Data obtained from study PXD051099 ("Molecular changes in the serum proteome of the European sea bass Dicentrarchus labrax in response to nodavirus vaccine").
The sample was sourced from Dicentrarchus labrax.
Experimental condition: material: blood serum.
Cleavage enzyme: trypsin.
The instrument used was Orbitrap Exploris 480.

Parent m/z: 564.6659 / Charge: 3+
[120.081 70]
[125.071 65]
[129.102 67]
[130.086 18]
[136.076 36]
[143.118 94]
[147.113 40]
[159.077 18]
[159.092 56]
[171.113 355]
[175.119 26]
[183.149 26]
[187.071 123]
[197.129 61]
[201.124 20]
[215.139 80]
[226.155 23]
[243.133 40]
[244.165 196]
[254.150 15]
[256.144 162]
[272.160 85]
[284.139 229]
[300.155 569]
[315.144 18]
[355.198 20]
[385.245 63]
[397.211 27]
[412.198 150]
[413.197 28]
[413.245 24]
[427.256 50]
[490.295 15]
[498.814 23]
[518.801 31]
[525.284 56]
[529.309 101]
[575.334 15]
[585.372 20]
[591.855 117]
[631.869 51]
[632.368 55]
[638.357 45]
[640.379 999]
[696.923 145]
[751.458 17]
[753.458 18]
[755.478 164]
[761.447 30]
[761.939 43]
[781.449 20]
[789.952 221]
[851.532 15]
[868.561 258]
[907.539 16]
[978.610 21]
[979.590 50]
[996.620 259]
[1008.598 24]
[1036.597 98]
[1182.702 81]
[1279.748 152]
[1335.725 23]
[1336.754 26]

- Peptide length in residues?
  It contains 14 residues.

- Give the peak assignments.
  y1-H2O at 129.102, y1-NH3 at 130.086, a2 at 143.118, y1 at 147.113, int GE-CO at 159.077, imm. W at 159.092, b2 at 171.113, int GE at 187.071, int EI-CO at 215.139, y2-H2O at 226.155, int EI at 243.133, y2 at 244.165, int PW-CO at 256.144, a3 at 272.160, int PW at 284.139, b3 at 300.155, int WQ at 315.144, y3-H2O at 355.198, int GEIP at 397.211, int PWQ at 412.198, y8-NH3^2+ at 490.295, y8^2+ at 498.814, int IPWQ at 525.284, y4 at 529.309, y9^2+ at 591.855, y10-NH3^2+ at 631.869, y10-NH3^2+ isotope at 632.368, y10^2+ at 640.379, y11^2+ at 696.923, y6 at 755.478, y12^2+ at 761.447, y13^2+ at 789.952, y7-NH3 at 851.532, y7 at 868.561, y8-H2O at 978.610, y8-NH3 at 979.590, y8 at 996.620, y9 at 1182.702, y10 at 1279.748

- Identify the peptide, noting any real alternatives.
  #1 LGEIPWQLLIREPK | 99%